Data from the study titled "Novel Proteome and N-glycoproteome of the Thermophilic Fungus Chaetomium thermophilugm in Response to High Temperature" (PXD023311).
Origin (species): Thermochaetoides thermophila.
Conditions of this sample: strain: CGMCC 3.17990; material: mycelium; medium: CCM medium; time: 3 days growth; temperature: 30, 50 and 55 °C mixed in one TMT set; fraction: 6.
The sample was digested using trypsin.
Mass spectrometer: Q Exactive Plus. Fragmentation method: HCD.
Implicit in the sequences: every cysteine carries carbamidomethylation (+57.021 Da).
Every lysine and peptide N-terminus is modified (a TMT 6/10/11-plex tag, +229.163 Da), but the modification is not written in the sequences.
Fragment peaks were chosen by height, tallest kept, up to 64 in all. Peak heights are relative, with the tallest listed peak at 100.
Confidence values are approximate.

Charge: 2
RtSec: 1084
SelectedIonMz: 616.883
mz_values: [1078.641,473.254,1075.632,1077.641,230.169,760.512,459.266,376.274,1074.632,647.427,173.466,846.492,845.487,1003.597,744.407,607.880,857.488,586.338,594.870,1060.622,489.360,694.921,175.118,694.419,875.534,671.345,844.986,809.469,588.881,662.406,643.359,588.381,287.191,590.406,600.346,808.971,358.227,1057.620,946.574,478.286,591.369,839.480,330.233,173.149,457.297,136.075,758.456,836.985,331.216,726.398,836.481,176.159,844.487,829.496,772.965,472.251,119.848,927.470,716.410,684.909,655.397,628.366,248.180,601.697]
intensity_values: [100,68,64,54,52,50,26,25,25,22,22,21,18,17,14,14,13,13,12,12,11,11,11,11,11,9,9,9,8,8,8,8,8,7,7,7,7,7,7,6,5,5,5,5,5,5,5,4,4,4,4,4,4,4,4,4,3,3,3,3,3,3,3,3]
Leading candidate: GADLGTLK
ID confidence: very high, 99%
Competing matches: -
Modified residues: only the fixed ones
Cleavages seen: 7 of 7
Protein match: Thioredoxin domain-containing protein (CTHT_0072080, G0SFT6)
Taxon: Chaetomium thermophilum
Observed mass: 1231.751 Da
Residues the ladder does not order: none
Annotated peaks: 473.254 (b3); 230.169 (intact tag); 760.512 (y5); 376.274 (y1); 647.427 (y4); 744.407 (b6); 607.880 (precursor-18^2); 857.488 (b7); 586.338 (b4); 489.360 (y2); 875.534 (y6); 643.359 (b5); 287.191 (b1); 590.406 (y3); 358.227 (b2); 946.574 (y7); 839.480 (b7-18); 330.233 (a2); 726.398 (b6-18); 829.496 (a7); 716.410 (a6)